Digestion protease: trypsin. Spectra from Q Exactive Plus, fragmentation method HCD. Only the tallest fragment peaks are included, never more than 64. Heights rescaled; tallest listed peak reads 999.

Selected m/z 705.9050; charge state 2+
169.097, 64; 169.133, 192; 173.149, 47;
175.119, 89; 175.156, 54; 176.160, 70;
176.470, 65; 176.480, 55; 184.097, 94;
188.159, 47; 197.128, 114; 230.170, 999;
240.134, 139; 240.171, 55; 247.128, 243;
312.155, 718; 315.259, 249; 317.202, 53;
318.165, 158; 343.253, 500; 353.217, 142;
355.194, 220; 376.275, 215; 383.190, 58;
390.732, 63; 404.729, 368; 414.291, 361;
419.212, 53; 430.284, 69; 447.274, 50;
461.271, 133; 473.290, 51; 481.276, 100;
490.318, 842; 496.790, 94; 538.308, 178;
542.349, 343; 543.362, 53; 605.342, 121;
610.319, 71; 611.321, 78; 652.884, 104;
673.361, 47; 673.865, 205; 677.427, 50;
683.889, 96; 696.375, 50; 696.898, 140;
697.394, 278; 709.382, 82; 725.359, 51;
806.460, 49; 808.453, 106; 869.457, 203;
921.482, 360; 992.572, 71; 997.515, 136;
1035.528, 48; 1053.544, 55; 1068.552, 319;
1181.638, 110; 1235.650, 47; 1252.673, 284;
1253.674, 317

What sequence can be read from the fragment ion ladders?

Precursor neutral mass is 1409.795 Da (m/z 705.9050, charge state 2+).

y fragments, read from the C-terminus, starting with one water and one proton (19.018):
y1 376.275: +357.257 = K(+229.16)
y2 490.318: +114.043 = N
y3 605.342: +115.024 = D
y5 869.457: +264.115 = a gap (could be T + Y, in either order)
y6 997.515: +128.058 = Q
y7 1068.552: +71.037 = A
Taking the last y ion from MH+ leaves 342.25 = L/I with the terminal +229.16

b series, read from the N-terminus, starting from a proton (1.007):
b1 343.253: +342.246 = L/I with the terminal +229.16
b2 414.291: +71.038 = A
b3 542.349: +128.058 = Q
b5 806.460: +264.111 = a gap (could be T + Y, in either order)
b6 921.482: +115.022 = D
b7 1035.528: +114.046 = N
Delta (MH+ - H2O - last b): 357.26 = K(+229.16)

Combined: (+229.16)-LAQ[264.111 Da]DNK(+229.16). These steps give only the mass of each gap. Read L as L or I.

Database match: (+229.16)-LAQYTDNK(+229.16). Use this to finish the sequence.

YT weighs 264.111, for the gap of 264.111.
Total: 1409.792 Da calculated, 1409.795 Da from the precursor.

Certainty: firm
Peak assignments: tag ion at 230.170; a1 at 315.259; b1 at 343.253; y1 at 376.275; b2 at 414.291; y2-17 at 473.290; y2 at 490.318; b3 at 542.349; y3 at 605.342; parent-18^2 at 696.898; parent-17^2 at 697.394; b5 at 806.460; y5 at 869.457; b6 at 921.482; y6 at 997.515; b7 at 1035.528; y7 at 1068.552